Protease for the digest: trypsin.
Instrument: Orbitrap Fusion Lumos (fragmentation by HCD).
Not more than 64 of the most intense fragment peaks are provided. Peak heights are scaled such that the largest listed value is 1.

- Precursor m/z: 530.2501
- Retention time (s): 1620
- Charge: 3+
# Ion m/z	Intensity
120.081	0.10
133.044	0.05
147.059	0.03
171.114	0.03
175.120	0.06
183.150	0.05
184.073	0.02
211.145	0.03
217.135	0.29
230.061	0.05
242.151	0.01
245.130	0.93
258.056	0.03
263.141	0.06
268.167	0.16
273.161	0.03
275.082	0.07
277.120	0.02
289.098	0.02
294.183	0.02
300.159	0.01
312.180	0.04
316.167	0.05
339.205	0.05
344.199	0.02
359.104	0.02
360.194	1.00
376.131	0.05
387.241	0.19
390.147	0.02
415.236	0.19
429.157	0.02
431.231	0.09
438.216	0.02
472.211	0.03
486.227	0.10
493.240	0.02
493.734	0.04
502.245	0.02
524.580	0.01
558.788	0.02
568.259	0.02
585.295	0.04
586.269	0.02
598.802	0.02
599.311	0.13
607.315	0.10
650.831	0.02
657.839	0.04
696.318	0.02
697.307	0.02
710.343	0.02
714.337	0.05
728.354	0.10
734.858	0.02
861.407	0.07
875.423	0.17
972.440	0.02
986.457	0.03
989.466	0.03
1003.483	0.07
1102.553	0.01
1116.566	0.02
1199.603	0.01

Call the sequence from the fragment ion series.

The precursor's neutral mass is 1587.728 Da, given m/z 530.2501 and charge 3+.

The y-ion series, read from the C-terminus, with a start of 19.018 (water plus a proton):
y1 175.120: +156.102 = R
y2 312.180: +137.060 = H
y(n) 486.227: +174.047 = possibly S + S
y(n) 599.311: +113.084 = L/I
y(n) 728.354: +129.043 = E
y(n) 875.423: +147.069 = F
y(n) 1003.483: +128.060 = Q
y(n) 1116.566: +113.083 = L/I
Beyond the last y ion, up to the whole peptide (MH+): 472.17 = unidentified residues

The b series goes from the N-terminus, and its starting value is a proton (1.007):
b2 275.082: +274.075 = a gap, perhaps C(+57.02) + N
b3 376.131: +101.049 = T
b5 586.269: +210.138 = a gap, perhaps L/I + P

From b 376.131, y 1116.566 and the neutral mass: 97.05 = P

Combined: <gap 274.075>TPLQFEL<gap 174.047>HR. These steps give only the mass of each gap. Mass does not tell L from I, so L stands for either.

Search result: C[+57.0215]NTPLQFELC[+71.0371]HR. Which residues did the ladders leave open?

Gap 274.075 -> C[+57.0215]N (274.074)
Gap 174.047 -> C[+71.0371] (174.046)
The peptide's calculated mass is 1587.729 Da.

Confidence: probable, 90%
Ions assigned: y1 (175.120) | y2 (312.180) | y3 (486.227) | y4 (599.311) | y4²⁺ (300.159) | y5 (728.354) | y6 (875.423) | y6²⁺ (438.216) | y7 (1003.483) | y7²⁺ (502.245) | y8 (1116.566) | y8²⁺ (558.788) | y9²⁺ (607.315) | y10²⁺ (657.839) | b2 (275.082) | b3 (376.131) | b5 (586.269) | y5-H2O (710.343) | y7-NH3 (986.457) | y7-H2O²⁺ (493.240) | y7-NH3²⁺ (493.734) | y9-NH3²⁺ (598.802) | b2-NH3 (258.056) | b3-NH3 (359.104) | b5-H2O (568.259) | b6-H2O (696.318) | b6-NH3 (697.307) | a1 (133.044) | parent-NH3³⁺ (524.580) | int. PLQ (339.205) | immonium F (120.081)